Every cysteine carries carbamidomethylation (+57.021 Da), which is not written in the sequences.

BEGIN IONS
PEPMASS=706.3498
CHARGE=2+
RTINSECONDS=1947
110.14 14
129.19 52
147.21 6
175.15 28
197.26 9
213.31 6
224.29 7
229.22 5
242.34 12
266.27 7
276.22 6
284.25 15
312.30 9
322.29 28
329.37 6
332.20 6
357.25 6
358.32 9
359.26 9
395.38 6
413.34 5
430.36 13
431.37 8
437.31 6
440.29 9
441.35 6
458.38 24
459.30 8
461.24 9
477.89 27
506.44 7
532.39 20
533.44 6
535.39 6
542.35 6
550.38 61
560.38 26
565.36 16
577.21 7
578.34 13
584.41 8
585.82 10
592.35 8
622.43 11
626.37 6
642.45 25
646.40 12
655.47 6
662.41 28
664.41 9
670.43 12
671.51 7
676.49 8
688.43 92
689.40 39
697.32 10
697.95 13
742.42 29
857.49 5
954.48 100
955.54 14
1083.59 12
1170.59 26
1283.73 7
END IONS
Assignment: KLSEPDSAGNTHR
Reliability: 99%
Mods: none | Elemental formula: C57H94N20O22 | Error: -0.1 ppm | Intensity explained: 42% | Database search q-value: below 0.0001 | Neutral mass: 1410.685 Da
Marked peaks: Imm-H 110.14; y1+ 175.15; b2-H2O+ 224.29; b2+ 242.34; y2+ or b3-NH3+ 312.30; b3+ 329.37; y3-H2O+ 395.38; y3+ 413.34; a4+ 430.36; b4-H2O+ 440.29; b4+ 458.38; b4+ isotope 459.30; y9++ 477.89; y5+ 584.41; y11++ 585.82; y12++ or a6+ 642.45; y6+ 655.47; b6+ 670.43; precursor-H2O++ 697.32; y7+ 742.42; y9+ 954.48; y9+ isotope 955.54; y10+ 1083.59; y11+ 1170.59; y12+ 1283.73

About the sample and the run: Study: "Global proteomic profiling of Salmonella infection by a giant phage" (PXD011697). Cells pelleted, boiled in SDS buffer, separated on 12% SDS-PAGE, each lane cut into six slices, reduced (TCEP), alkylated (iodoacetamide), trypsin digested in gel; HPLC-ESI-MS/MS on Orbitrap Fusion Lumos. Experimental condition: organism: Salmonella enterica serovar Typhimurium; material: cells; medium: M9CA medium with glucose. The proteins underwent trypsin digestion. What were the spectra measured on? Orbitrap Fusion Lumos. Fragment m/z values are accurate only to about 0.5.